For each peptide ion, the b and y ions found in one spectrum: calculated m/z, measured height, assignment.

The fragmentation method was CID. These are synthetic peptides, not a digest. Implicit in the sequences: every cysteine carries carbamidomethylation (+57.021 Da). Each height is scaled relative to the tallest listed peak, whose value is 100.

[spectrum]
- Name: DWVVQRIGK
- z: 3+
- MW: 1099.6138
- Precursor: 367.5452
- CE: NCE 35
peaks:
(147.113;3) (y1+)
(159.113;1) (y3++)
(204.134;1) (y2+)
(237.163;2) (y4++)
(301.193;3) (y5++)
(302.114;25) (b2+)
(317.218;1) (y3+)
(350.727;34) (y6++)
(392.709;1) (b6++)
(400.261;100) (y7++)
(401.182;45) (b3+)
(449.251;1) (b7++)
(473.319;3) (y4+)
(493.301;3) (y8++)
(500.250;1) (b4+)
(601.378;2) (y5+)
(628.309;1) (b5+)
(700.446;1) (y6+)
(784.410;1) (b6+)
(799.515;1) (y7+)

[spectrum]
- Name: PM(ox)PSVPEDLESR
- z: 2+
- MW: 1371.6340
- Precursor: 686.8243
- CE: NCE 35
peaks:
(245.095;21) (b2+)
(262.151;4) (y2+)
(342.148;2) (b3+)
(391.194;8) (y3+)
(423.204;3) (y7++)
(429.180;2) (b4+)
(504.278;7) (y4+)
(516.254;15) (y9++)
(528.249;15) (b5+)
(564.780;11) (y10++)
(619.305;6) (y5+)
(625.301;6) (b6+)
(638.298;13) (y11++)
(748.347;3) (y6+)
(754.344;3) (b7+)
(845.400;54) (y7+)
(869.371;6) (b8+)
(944.468;8) (y8+)
(982.455;2) (b9+)
(1031.500;2) (y9+)
(1111.498;6) (b10+)
(1128.553;100) (y10+)
(1198.530;4) (b11+)
(1275.589;1) (y11+)

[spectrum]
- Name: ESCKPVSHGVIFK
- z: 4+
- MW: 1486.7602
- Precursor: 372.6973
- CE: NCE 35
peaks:
(147.113;1) (y1+)
(204.136;1) (y3++)
(217.082;1) (b2+)
(234.143;1) (y6+++)
(253.107;1) (b4++)
(253.670;1) (y4++)
(263.154;1) (y7+++)
(282.181;1) (y5++)
(294.181;4) (y2+)
(296.176;1) (y8+++)
(309.145;1) (b8+++)
(328.527;55) (y9+++)
(350.711;1) (y6++)
(351.168;1) (b6++)
(361.175;2) (b10+++)
(377.113;1) (b3+)
(394.227;31) (y7++)
(394.684;31) (b7++)
(407.265;2) (y3+)
(443.761;25) (y8++)
(453.580;2) (y12+++)
(463.213;8) (b8++)
(492.287;100) (y9++)
(505.208;1) (b4+)
(506.334;1) (y4+)
(563.355;2) (y5+)
(700.414;1) (y6+)
(701.329;1) (b6+)
(787.446;2) (y7+)
(788.361;1) (b7+)

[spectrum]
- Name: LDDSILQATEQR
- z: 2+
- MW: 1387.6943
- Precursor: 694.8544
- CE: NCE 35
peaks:
(229.118;2) (b2+)
(303.178;14) (y2+)
(344.145;6) (b3+)
(423.227;1) (y7++)
(431.177;9) (b4+)
(432.220;27) (y3+)
(479.769;1) (y8++)
(523.285;2) (y9++)
(533.268;44) (y4+)
(544.261;26) (b5+)
(580.799;5) (y10++)
(604.305;64) (y5+)
(638.312;4) (y11++)
(657.345;23) (b6+)
(732.363;74) (y6+)
(785.404;23) (b7+)
(845.448;100) (y7+)
(856.441;29) (b8+)
(957.489;14) (b9+)
(958.532;13) (y8+)
(1045.564;6) (y9+)
(1086.531;10) (b10+)
(1160.591;5) (y10+)
(1214.590;8) (b11+)
(1275.618;1) (y11+)